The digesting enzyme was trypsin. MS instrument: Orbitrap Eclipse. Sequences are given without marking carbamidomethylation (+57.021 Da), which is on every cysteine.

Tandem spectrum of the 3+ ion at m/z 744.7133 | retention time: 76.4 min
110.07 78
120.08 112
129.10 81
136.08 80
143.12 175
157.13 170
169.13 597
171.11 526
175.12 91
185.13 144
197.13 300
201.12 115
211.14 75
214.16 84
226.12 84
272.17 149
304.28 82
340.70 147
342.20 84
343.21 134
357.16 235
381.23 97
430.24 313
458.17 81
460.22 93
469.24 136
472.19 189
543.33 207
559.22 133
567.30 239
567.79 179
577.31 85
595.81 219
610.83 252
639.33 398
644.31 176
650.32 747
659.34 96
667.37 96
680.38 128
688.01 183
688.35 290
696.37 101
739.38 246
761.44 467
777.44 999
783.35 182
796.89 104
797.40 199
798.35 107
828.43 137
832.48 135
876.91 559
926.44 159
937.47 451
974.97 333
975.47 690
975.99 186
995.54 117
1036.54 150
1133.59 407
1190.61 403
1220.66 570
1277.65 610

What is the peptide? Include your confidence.
VALPVCDSLSGPVCPHLSAPR
Match probability: 99%

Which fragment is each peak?
110.07 is Imm-H, 143.12 is a(2), 169.13 is int(PV-CO), 171.11 is b(2), 175.12 is y(1), 197.13 is int(PV), 201.12 is int(SL), 211.14 is int(LP), 272.17 is y(2), 340.70 is y(6)++, 343.21 is y(3), 357.16 is int(PVC), 430.24 is y(4), 469.24 is y(8)++, 543.33 is y(5), 559.22 is int(PVCDS), 567.30 is y(10)++, 595.81 is y(11)++, 639.33 is y(12)++, 650.32 is y(18)+++, 680.38 is y(6), 688.01 is y(19)+++, 688.35 is y(19)+++ iso1, 739.38 is y(14)++, 777.44 is y(7), 796.89 is y(15)++, 876.91 is y(16)++, 926.44 is y(17)++, 937.47 is y(8), 974.97 is y(18)++, 975.47 is y(18)++ iso1, 1036.54 is y(9), 1133.59 is y(10), 1190.61 is y(11), 1277.65 is y(12)
Probable second peptide in the scan: ALLDEDGDALPGAYAPPHAALR, charge 3, m/z 745.05; its peaks: 185.13 is b(2), 761.44 is y(7), 832.48 is y(8), 995.54 is y(9), 1220.66 is y(12)